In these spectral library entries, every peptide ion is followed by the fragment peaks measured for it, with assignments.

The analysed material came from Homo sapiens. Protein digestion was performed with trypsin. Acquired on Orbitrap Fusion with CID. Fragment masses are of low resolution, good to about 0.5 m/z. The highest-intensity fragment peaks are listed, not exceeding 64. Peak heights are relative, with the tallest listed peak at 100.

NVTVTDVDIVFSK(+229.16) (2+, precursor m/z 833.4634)
610.3 100.0 y3+; 1252.6 80.7 y9+; 709.4 79.0 y4+;
1290.6 73.5 b12+; 937.5 72.9 y6+; 463.3 70.2 y2+;
706.9 69.0; 376.3 66.4 y1+; 1056.5 63.9 b10+;
824.4 40.7 parent-H2O++; 1203.5 37.5 b11+; 957.4 36.8 b9+;
922.4 34.6; 639.3 27.5; 1038.5 26.9 b10-H2O+;
815.4 26.8; 1072.7 25.9; 726.9 24.2 y11++;
940.3 23.8; 1036.6 21.3 y7+; 822.5 21.2 y5+;
1050.0 20.9; 821.5 20.8; 729.3 20.7 b7+;
711.2 19.8 b7-H2O+; 939.3 18.6 b9-H2O+; 1062.2 17.5;
808.7 17.2; 1151.6 16.4 y8+; 1272.6 16.3 b12-H2O+;
905.1 16.1; 1351.8 15.6 y10+; 906.0 15.4;
1039.4 15.1; 1154.4 15.1; 396.1 15.0 b4-H2O+;
1452.7 14.8 y11+; 818.7 14.6; 1052.4 13.4;
807.2 13.2; 1005.5 13.2; 866.0 13.1;
297.1 12.9 b3-H2O+; 758.8 12.9; 806.3 12.8;
948.6 12.1; 1185.5 12.0 b11-H2O+; 844.4 11.5 b8+;
820.4 11.5; 630.3 11.2 b6+; 720.3 10.9;
640.2 10.9; 929.8 10.8; 908.4 10.6;
475.3 10.5; 805.5 10.4 y5-NH3+; 744.6 10.2;
578.2 10.2; 1115.8 9.8; 730.3 9.8 b7+ isotope;
907.2 9.6; 1001.8 9.5; 749.8 9.5;
989.0 9.4
How sure: 99%